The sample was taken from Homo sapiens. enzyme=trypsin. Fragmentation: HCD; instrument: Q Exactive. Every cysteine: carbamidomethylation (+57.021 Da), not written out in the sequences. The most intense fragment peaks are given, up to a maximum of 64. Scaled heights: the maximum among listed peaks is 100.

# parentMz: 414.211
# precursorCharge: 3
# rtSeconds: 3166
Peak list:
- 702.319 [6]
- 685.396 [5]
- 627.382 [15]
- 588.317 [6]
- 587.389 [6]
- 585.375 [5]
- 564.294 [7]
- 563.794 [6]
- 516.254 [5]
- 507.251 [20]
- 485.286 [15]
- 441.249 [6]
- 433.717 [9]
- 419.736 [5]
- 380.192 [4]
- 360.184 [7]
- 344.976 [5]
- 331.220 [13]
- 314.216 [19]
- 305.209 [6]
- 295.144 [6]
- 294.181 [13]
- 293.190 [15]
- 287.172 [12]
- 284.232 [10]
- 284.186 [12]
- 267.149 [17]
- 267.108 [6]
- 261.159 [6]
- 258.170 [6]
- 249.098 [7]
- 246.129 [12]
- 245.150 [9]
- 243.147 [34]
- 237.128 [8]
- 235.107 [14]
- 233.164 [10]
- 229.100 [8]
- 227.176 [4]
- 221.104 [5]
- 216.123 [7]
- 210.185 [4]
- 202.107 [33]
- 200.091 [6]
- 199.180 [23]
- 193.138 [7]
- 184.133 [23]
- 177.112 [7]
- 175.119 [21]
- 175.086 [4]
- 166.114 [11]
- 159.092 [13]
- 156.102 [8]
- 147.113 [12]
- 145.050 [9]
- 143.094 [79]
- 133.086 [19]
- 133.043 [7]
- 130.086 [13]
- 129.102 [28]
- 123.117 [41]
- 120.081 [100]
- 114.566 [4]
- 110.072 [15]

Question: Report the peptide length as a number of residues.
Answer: It has 9 residues.

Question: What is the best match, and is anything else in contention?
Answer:
1. CLEHLFFFK (prob. 99%)

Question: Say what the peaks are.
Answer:
mz,ion
147.11,y1
294.18,y2
441.25,y3
588.32,y4
419.74,y6^2+
129.10,y1-H2O
130.09,y1-NH3
133.04,a1
246.13,a2
380.19,internal LEH
110.07,imm H
120.08,imm F

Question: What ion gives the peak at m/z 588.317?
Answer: m/z 588.317 is due to y4, that is, the last 4 residues (FFFK), charge 1+.

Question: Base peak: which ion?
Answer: m/z 120.081, ion imm F, the immonium ion of phenylalanine.